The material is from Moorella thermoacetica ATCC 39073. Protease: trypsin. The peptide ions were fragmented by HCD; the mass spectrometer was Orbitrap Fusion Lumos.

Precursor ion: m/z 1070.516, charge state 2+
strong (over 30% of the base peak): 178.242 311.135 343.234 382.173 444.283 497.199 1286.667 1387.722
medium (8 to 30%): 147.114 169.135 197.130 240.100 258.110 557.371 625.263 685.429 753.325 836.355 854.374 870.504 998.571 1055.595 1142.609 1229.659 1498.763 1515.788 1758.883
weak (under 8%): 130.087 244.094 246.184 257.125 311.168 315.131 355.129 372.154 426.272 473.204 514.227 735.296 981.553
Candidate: (-17.03)-QQAADQQTGSSGQGQQLTPVK
ID confidence: 99%
Modified residues: cyclisation to pyroglutamate on the N-terminus
Calculated mass: 2139.0192 Da
Source protein: ABC transporter, substrate-binding protein, aliphatic sulfonate (Moth_0465, Q2RL93)
Protein positions: 31-51
Precursor neutral mass: 2139.017 Da
Ion assignments:
343.23 → y3
311.14 → b3
1387.72 → y14
1286.67 → y13
444.28 → y4
382.17 → b4
497.20 → b5
870.50 → y8
1142.61 → y11
1055.60 → y10
240.10 → b2
147.11 → y1
169.14 → int. PV-CO
685.43 → y6
1229.66 → y12
753.33 → b7
557.37 → y5
854.37 → b8
258.11 → int. AAD
625.26 → b6
1498.76 → y15-NH3
1515.79 → y15
836.36 → b8-H2O
197.13 → int. PV
998.57 → y9
1758.88 → y17
315.13 → int. ADQ
372.15 → int. DQQ
244.09 → int. DQ
473.20 → int. DQQT
981.55 → y9-NH3
257.13 → int. QQ
426.27 → y4-H2O
735.30 → b7-H2O
246.18 → y2
130.09 → y1-NH3